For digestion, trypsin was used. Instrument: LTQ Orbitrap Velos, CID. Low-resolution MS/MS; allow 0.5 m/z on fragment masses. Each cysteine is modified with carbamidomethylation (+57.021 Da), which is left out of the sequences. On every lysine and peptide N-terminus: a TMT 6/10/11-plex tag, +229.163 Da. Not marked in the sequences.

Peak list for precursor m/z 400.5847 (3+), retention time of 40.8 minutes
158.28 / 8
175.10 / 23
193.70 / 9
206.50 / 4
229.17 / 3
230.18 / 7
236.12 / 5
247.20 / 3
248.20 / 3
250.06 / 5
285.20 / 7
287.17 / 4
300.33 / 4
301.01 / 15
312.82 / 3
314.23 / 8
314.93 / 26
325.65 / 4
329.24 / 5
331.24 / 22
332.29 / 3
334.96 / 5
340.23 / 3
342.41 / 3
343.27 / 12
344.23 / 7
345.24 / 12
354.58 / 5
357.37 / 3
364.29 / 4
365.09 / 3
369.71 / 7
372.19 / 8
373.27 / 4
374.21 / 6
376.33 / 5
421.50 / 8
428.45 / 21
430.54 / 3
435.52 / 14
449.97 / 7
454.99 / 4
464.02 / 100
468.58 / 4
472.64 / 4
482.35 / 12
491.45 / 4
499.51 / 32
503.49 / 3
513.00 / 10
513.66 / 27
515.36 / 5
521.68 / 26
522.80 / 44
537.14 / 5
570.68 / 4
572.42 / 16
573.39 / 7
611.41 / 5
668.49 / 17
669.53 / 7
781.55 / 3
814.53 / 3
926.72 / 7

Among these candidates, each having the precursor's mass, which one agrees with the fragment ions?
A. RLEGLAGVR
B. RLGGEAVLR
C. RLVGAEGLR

Option A, RLEGLAGVR. Count the b and y ions that match: 15 for A, 8 for B and 8 for C.

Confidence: 99%
Fragment matches: 175.10 y1, 331.24 y3, 515.36 y5, 572.42 y6, 814.53 y8, 193.70 b1(2+), 499.51 b2, 314.93 b3(2+), 343.27 b4(2+), 435.52 b6(2+), 926.72 b7, 464.02 b7(2+), 513.66 b8(2+), 314.23 y3-NH3, 482.35 b2-NH3, 611.41 b3-NH3, 573.39 y6+i